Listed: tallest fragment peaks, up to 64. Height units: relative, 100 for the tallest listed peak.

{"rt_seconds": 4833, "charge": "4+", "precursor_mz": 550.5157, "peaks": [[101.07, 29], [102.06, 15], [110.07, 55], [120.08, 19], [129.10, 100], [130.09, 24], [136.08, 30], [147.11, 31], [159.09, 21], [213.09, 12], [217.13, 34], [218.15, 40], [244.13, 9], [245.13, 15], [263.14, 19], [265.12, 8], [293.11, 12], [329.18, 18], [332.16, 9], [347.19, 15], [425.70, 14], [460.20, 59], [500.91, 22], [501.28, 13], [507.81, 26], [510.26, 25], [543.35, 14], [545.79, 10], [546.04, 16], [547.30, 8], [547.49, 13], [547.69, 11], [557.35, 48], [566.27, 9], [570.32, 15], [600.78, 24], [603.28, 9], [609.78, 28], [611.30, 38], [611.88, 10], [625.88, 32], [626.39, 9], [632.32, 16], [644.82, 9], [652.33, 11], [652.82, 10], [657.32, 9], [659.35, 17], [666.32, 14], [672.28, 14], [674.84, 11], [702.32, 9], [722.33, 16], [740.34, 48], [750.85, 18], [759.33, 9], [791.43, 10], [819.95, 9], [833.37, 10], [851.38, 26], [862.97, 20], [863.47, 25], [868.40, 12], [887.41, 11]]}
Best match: KDTDPDSKPFSLQETYEAK (0.99)
Modified residues: none | Formula: C96H147N23O36 | Theoretical neutral mass: 2198.0379 Da | Error: -1.9 ppm | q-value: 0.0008 | Measured neutral mass: 2198.034 Da | Termini: one end was not made by the enzyme | Residues whose order the peaks leave open: K1-D2, T3-D4, P5-D6, S7-K8, P9-F10
Marked peaks: 101.07 immonium Q, 102.06 immonium E, 120.08 immonium F, 129.10 y1-H2O, 130.09 y1-NH3, 136.08 immonium Y, 147.11 y1, 213.09 int. DP, 217.13 int. PF-CO, 218.15 y2, 244.13 b2, 245.13 int. PF, 265.12 int. TY, 293.11 int. YE, 329.18 y3-H2O, 332.16 int. PFS, 347.19 y3, 425.70 y7-H2O²⁺, 460.20 b4, 510.26 y4, 566.27 b10²⁺, 600.78 b11-H2O²⁺, 609.78 b11²⁺, 611.30 y5, 657.32 b12-H2O²⁺, 666.32 b12²⁺, 672.28 b6, 722.33 y6-H2O, 740.34 y6, 851.38 y7-NH3, 868.40 y7, 887.41 b8

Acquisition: Sample source (organism): Homo sapiens. Digestion enzyme: trypsin. Fragmentation used: HCD.